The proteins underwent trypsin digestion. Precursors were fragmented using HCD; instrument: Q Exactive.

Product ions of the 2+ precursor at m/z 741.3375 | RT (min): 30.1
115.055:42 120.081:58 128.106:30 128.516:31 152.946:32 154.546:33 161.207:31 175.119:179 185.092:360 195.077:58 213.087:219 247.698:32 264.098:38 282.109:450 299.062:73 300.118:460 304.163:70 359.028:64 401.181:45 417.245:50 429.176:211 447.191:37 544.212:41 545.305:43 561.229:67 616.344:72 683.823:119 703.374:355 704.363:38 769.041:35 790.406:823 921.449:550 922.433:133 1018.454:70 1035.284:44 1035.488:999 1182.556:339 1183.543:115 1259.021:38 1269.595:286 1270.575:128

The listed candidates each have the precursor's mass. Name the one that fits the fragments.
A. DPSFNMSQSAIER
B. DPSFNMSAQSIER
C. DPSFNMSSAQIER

Answer: C

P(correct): 99%
Peak labels: 120.081 is imm. F; 175.119 is y1; 185.092 is a2; 195.077 is b2-H2O; 213.087 is b2; 282.109 is b3-H2O; 300.118 is b3; 304.163 is y2; 417.245 is y3; 429.176 is b4-H2O; 447.191 is b4; 544.212 is b5-NH3; 545.305 is y4; 561.229 is b5; 616.344 is y5; 683.823 is y12(2+); 703.374 is y6; 790.406 is y7; 921.449 is y8; 1018.454 is y9-NH3; 1035.488 is y9; 1182.556 is y10; 1269.595 is y11